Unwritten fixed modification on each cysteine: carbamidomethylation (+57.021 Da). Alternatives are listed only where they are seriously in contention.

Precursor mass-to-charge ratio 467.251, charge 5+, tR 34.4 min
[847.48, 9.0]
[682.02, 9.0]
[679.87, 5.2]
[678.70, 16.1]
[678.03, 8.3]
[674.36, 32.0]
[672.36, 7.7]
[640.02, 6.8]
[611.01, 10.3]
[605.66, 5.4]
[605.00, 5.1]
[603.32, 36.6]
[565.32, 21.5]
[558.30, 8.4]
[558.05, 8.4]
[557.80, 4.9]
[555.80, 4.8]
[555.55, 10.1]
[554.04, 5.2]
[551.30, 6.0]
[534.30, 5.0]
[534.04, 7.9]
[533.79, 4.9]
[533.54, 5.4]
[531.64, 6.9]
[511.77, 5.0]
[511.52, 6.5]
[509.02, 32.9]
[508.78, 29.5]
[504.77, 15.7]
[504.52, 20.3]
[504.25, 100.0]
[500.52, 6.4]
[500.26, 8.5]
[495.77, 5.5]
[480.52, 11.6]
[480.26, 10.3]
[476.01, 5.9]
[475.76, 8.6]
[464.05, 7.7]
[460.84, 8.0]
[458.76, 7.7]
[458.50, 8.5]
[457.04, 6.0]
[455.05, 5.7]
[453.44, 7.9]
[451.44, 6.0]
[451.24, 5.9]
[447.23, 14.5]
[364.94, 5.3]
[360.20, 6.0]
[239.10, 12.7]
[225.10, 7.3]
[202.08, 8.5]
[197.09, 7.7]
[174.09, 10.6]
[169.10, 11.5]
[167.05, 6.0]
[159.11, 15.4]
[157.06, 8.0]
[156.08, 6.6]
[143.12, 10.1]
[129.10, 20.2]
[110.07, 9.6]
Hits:
- NSVNSHTIGRYISTKAVGSNAR [firm]
Theoretical neutral mass: 2331.2044 Da; Matched intensity: 39%; Protein: Protein-glutamine gamma-glutamyltransferase E (TGM3, Q08188); Position in protein: 412-433; Neutral mass: 2331.219 Da; Stretches of unproven order: N1-S2, I8-I12, S13-K15, N20-R22
What each peak is: 360.20: y(3); 447.23: y(4); 504.25: y(5); 603.32: y(6); 674.36: y(7); 495.77: y(10)^2+; 531.64: y(15)^3+; 847.48: y(16)^2+; 565.32: y(16)^3+; 611.01: y(17)^3+; 640.02: y(18)^3+; 678.03: y(19)^3+; 202.08: b(2); 174.09: a(2); 110.07: immonium H

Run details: Taxonomy: Homo sapiens. Protease for the digest: trypsin. Fragmentation = HCD.